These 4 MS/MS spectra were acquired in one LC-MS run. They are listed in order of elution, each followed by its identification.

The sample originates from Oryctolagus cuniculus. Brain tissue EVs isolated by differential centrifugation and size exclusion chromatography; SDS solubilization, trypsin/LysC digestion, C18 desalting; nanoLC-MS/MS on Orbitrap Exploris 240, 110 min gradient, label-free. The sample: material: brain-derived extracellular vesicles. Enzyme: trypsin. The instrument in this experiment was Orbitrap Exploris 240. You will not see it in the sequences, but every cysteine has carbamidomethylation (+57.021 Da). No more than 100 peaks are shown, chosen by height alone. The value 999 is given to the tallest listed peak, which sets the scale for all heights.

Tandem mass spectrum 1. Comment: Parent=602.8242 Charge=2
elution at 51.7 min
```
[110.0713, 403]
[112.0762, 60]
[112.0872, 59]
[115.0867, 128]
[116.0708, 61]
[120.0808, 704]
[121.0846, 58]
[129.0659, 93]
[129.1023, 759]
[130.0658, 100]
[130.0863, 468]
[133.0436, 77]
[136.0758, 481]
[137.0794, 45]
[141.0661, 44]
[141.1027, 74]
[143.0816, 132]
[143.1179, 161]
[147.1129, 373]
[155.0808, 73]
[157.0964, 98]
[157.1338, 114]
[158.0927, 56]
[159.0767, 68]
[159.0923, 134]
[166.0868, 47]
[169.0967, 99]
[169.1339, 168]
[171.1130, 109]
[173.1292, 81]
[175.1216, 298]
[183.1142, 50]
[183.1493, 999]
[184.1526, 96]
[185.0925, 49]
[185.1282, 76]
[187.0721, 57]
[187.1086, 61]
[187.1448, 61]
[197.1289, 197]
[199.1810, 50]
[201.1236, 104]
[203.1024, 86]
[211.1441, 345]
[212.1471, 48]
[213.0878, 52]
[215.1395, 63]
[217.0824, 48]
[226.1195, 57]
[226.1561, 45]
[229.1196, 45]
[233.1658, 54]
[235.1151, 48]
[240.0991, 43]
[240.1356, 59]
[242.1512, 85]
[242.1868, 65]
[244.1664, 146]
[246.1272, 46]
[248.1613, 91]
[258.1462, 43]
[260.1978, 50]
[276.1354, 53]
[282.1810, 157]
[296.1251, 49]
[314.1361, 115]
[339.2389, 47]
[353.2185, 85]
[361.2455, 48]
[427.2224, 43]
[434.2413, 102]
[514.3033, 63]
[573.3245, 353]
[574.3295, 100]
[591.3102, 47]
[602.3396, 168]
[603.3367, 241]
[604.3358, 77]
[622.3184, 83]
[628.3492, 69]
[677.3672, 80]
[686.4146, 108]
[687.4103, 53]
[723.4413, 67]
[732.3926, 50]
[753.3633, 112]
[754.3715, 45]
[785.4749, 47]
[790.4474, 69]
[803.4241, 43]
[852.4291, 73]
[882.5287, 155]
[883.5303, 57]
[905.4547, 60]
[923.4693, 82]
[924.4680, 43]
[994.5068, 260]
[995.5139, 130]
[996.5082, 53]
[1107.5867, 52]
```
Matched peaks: y1 +K at 147.1129 | y2 +T at 248.1613 | y3 +W at 434.2413 | y5 +ST at 622.3184 | y6 +M at 753.3633 | y7 +V at 852.4291 | y8 +A at 923.4693 | y9 +A at 994.5068 | y10 +I at 1107.5867 | b2 +PI at 211.1441 | b3 +A at 282.1810 | b4 +A at 353.2185 | y1-H2O at 129.1023 | y1-NH3 at 130.0863 | y8-H2O at 905.4547 | a2 at 183.1493 | int. AAV at 242.1512 | imm W at 159.0923 | a2 isotope at 184.1526 | b2 isotope at 212.1471 | y6 isotope at 754.3715 | y8 isotope at 924.4680 | y9 isotope at 995.5139
Assignment: PIAAVMSTWTK
Estimated confidence: firm, 99%
Precursor error: +1.4 ppm
Bond coverage: 9 of 10
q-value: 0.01
Organism: Oryctolagus cuniculus

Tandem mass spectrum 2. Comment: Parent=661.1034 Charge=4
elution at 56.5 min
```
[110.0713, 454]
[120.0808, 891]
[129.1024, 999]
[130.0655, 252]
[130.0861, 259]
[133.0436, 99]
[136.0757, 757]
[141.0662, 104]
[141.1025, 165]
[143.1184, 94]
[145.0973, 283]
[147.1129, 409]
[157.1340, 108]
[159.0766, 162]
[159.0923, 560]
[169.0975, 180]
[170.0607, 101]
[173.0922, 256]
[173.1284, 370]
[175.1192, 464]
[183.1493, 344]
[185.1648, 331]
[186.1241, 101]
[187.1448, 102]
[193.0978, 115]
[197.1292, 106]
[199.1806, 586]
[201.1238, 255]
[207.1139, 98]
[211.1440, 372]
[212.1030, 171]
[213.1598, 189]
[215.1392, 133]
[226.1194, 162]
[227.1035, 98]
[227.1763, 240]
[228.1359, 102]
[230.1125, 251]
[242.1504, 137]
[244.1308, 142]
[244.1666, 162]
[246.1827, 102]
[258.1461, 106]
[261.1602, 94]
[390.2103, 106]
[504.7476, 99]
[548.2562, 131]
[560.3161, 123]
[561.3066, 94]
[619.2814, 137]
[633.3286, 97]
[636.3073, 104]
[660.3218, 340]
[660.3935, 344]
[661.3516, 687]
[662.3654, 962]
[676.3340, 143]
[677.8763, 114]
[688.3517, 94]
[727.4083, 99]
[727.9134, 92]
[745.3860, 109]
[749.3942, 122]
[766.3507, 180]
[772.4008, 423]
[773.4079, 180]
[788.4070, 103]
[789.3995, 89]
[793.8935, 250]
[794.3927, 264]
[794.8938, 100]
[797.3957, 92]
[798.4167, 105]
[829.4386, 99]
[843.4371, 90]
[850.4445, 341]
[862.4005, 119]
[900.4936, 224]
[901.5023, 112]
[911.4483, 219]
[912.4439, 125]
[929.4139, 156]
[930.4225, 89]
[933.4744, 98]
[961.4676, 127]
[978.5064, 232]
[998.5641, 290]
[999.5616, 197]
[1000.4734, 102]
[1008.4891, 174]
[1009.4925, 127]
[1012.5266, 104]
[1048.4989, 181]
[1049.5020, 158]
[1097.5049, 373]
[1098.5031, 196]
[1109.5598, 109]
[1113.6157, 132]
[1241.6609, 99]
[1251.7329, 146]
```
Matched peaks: y1 +K at 147.1129 | y2 +V at 246.1827 | y4 +QW at 560.3161 | y6 +PD at 772.4008 | y7 +K at 900.4936 | y9 +NV at 1113.6157 | y10 +Q at 1241.6609 | y11++ +L at 677.8763 | y12++ +V at 727.4083 | y17++ at 1012.5266 | b2 +IL at 227.1763 | b7 at 843.4371 | y1-H2O at 129.1024 | y1-NH3 at 130.0861 | a2 at 199.1806 | imm W at 159.0923 | y12++ isotope at 727.9134 | y6 isotope at 773.4079 | y7 isotope at 901.5023
Assignment: ILM[+15.9949]DKPEMNVVLQNVKPDQWVK with an M+1 precursor
Estimated confidence: good, 85%
Other candidates: ILMDKPEM[+15.9949]NVVLQNVKPDQWVK with an M+1 precursor [speculative, 15%]
The site of the modification is ambiguous.
Bond coverage: 12 of 21
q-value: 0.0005
Organism: Oryctolagus cuniculus

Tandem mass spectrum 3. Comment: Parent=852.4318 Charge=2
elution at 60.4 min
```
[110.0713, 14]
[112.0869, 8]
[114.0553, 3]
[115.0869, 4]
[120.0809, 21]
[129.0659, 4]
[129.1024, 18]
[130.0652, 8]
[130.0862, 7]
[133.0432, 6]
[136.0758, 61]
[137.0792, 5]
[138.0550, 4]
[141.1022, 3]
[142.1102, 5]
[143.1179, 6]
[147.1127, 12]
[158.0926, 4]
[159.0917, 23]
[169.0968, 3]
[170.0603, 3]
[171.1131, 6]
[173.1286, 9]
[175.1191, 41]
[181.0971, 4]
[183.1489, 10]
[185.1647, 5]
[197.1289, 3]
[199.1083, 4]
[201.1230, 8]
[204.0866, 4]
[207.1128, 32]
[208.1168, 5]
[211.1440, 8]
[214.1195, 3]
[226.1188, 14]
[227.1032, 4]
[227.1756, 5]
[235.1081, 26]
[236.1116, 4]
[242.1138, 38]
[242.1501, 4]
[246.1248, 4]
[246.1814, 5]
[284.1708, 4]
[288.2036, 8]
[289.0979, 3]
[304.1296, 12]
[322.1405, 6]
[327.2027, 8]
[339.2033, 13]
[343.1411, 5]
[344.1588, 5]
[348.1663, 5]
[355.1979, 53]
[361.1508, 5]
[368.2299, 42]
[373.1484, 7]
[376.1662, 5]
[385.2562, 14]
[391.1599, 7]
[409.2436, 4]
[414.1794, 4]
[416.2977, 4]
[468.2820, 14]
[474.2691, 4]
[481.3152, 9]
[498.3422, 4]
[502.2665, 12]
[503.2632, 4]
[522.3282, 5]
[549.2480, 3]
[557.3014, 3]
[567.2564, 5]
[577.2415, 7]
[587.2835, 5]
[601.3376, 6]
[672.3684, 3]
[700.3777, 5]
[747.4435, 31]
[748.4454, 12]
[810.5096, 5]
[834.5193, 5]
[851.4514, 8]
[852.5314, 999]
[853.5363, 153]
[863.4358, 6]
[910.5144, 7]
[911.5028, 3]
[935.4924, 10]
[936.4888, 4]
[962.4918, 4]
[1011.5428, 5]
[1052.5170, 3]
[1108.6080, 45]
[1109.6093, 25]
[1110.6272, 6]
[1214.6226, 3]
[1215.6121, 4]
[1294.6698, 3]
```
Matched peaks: y1 +K at 147.1127 | y2 +V at 246.1814 | y3 +Y at 409.2436 | y4 +L at 522.3282 | y6 +PQ at 747.4435 | y7 +Y at 910.5144 | y8 +T at 1011.5428 | y9 +P at 1108.6080 | y10 +W at 1294.6698 | b2 +AY at 235.1081 | b3 +S at 322.1405 | y1-H2O at 129.1024 | y1-NH3 at 130.0862 | b3-H2O at 304.1296 | b4-H2O at 391.1599 | b5-H2O at 577.2415 | a2 at 207.1128 | int. PQL at 339.2033 | int. SSW-H2O at 343.1411 | int. SSW at 361.1508 | int. YPQL at 502.2665 | int. PTYPQ at 587.2835 | int. PQLYV at 601.3376 | imm Y at 136.0758 | imm W at 159.0917 | imm Y isotope at 137.0792 | a2 isotope at 208.1168 | b2 isotope at 236.1116 | y6 isotope at 748.4454 | y9 isotope at 1109.6093
Assignment: AYSSWPTYPQLYVK with an M+1 precursor
Estimated confidence: firm, 99%
Bond coverage: 11 of 13
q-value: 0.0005
Organism: Oryctolagus cuniculus

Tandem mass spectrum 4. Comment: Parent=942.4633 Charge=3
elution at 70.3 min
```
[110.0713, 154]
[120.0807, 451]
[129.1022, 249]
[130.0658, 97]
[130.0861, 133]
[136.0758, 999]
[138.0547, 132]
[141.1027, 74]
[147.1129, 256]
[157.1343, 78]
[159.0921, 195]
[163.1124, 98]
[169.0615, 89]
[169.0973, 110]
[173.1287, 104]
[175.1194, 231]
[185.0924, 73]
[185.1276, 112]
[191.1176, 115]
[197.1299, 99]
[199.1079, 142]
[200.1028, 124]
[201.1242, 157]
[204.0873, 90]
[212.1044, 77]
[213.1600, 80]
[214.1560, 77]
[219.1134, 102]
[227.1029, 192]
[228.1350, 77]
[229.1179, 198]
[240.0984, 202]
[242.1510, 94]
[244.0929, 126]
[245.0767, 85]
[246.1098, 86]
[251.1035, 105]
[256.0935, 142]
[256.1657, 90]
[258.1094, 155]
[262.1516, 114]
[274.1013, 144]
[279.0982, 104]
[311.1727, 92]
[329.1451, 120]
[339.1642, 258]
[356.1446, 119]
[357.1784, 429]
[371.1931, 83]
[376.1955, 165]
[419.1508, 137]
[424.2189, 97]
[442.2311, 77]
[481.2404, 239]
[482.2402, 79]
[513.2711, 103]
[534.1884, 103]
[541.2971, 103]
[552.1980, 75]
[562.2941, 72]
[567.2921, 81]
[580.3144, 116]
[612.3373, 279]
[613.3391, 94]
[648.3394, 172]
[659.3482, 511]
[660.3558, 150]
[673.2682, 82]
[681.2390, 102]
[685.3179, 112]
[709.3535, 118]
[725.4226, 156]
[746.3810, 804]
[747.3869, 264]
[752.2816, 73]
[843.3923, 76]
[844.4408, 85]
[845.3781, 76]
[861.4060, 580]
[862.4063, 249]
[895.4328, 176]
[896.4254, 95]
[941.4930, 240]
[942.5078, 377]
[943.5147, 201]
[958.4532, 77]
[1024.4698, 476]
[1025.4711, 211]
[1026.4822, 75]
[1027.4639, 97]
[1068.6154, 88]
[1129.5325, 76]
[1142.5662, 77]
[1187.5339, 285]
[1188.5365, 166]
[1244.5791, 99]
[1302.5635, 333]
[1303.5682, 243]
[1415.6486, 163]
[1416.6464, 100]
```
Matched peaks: y1 +R at 175.1194 | y2 +S at 262.1516 | y3 +N at 376.1955 | y5 +SV at 562.2941 | y6 +P at 659.3482 | y7 +S at 746.3810 | y8 +D at 861.4060 | y9 +Y at 1024.4698 | y10 +Y at 1187.5339 | y11 +D at 1302.5635 | y12 +L at 1415.6486 | b2 +VE at 229.1179 | b3 +Q at 357.1784 | b5 +IA at 541.2971 | b6 +A at 612.3373 | b7 +I at 725.4226 | y8-H2O at 843.3923 | b3-H2O at 339.1642 | a2 at 201.1242 | int. IA-CO at 157.1343 | int. SP at 185.0924 | int. IA at 185.1276 | int. AQ at 200.1028 | int. QI-CO at 214.1560 | int. LN at 228.1350 | int. EQ-H2O at 240.0984 | int. QI at 242.1510 | int. NE at 244.0929 | int. DY-CO at 251.1035 | int. IAA at 256.1657 | int. EQ at 258.1094 | int. DY at 279.0982 | int. AQE at 329.1451 | int. EQI at 371.1931 | int. EQIA at 442.2311 | imm Y at 136.0758 | b6 isotope at 613.3391 | y6 isotope at 660.3558 | y7 isotope at 747.3869 | y8 isotope at 862.4063 | y9 isotope at 1025.4711 | y9 2nd isotope at 1026.4822 | y10 isotope at 1188.5365 | y11 isotope at 1303.5682 | y12 isotope at 1416.6464
Assignment: VEQIAAIAQELNELDYYDSPSVNSR with an M+1 precursor
Estimated confidence: firm, 98%
Bond coverage: 16 of 24
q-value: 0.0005
Organism: Oryctolagus cuniculus